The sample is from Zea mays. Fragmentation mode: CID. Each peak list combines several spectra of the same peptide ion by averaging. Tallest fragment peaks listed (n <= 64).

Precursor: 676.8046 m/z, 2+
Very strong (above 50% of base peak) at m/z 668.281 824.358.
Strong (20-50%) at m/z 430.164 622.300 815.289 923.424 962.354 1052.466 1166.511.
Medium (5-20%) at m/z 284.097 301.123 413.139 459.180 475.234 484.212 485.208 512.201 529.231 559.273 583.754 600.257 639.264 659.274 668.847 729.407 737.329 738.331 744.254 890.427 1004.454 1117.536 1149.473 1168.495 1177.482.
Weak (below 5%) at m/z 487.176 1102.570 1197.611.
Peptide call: WNEVSDFYHR
Confidence: 0.99
PTMs: none | Calculated monoisotopic mass: 1351.5945 Da | Matched intensity: 67% | Bond coverage: 7 of 9 | Stretches of unproven order: Y8-R10
Annotation:
284.097 → b(2)-NH3
301.123 → b(2)
413.139 → b(3)-NH3
430.164 → b(3)
475.234 → y(3)
512.201 → b(4)-NH3
529.231 → b(4)
583.754 → y(9)++
622.300 → y(4)
668.281 → prec-NH3++
737.329 → y(5)
824.358 → y(6)
923.424 → y(7)
1052.466 → y(8)
1149.473 → y(9)-NH3
1166.511 → y(9)